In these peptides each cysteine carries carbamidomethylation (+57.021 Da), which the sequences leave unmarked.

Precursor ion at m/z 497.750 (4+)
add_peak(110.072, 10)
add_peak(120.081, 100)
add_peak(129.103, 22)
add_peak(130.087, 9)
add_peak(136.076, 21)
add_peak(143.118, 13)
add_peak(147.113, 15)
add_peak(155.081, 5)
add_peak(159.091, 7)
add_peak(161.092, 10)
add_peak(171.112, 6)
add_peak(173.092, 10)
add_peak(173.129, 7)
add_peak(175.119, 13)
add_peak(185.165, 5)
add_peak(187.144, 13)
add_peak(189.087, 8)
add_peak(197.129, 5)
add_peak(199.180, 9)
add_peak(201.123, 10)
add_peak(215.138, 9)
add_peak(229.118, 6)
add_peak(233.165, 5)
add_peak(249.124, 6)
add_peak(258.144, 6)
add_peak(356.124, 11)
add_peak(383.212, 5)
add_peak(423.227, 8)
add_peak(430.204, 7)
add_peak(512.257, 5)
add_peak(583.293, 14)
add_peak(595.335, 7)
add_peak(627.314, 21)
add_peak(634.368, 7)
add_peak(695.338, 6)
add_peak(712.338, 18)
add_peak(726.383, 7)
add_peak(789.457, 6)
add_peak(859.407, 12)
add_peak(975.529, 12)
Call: FNFHNSVGLLFEAEHAR - 90%
Theoretical neutral mass: 1986.9700 Da | Matched intensity: 39% | Cleavages seen: 6 of 16 | Protein: Oxysterol-binding protein (GEV33_002223, A0A8J6LG72) | Protein positions: 692-708 | Species: Tenebrio molitor | Precursor neutral mass: 1986.971 Da
Peak annotations:
| m/z | ion |
|---|---|
| 175.119 | y1 |
| 383.212 | y3 |
| 512.257 | y4 |
| 583.293 | y5 |
| 712.338 | y6 |
| 859.407 | y7 |
| 430.204 | y7++ |
| 110.072 | immonium H |
| 120.081 | immonium F |

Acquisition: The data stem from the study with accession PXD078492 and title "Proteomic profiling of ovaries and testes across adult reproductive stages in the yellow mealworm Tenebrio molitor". The specimen is from Tenebrio molitor. Recorded for this sample: material: ovary; time: 1 days post-eclosion. The protease here was trypsin. Run on Q Exactive HF, fragmented with HCD.